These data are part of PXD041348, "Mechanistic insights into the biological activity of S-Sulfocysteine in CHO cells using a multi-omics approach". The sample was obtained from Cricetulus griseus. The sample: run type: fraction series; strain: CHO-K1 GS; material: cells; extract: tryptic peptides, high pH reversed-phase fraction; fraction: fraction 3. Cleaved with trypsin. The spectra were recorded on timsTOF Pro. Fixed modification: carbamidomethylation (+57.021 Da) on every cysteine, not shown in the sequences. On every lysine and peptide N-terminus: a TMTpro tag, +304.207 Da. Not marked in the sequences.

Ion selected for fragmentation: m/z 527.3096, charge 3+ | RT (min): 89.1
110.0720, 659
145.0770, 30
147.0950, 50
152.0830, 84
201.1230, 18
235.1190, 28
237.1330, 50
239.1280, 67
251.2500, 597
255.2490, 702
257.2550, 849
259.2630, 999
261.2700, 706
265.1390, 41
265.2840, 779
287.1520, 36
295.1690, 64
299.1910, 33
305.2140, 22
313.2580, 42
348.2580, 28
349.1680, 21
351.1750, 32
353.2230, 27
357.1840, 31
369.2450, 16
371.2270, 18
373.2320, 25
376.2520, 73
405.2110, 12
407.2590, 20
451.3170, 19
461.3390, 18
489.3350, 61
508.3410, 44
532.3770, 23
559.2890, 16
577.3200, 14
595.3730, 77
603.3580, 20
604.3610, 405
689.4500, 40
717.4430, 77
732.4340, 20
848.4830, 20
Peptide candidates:
1) ALDLMHSGK	99%
PTMs: only the fixed ones
Chemical formula: C57[13C]14H120N14[15N]4O19S
Theoretical neutral mass: 1578.9049 Da
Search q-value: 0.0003
From protein: S-(hydroxymethyl)glutathione dehydrogenase (Adh5, A0A061ILB4)
Position in protein: 358-366
Observed mass: 1578.907 Da
Residues the ladder does not order: none
Peak annotations:
H immonium: 110.07
intact tag: 305.21
a1+: 348.26
b1+: 376.25
y1+: 451.32
a2+: 461.34
b2+: 489.34
y2+: 508.34
y3+: 595.37
b3+: 604.36
a4+: 689.45
b4+: 717.44
y4+: 732.43
b5+: 848.48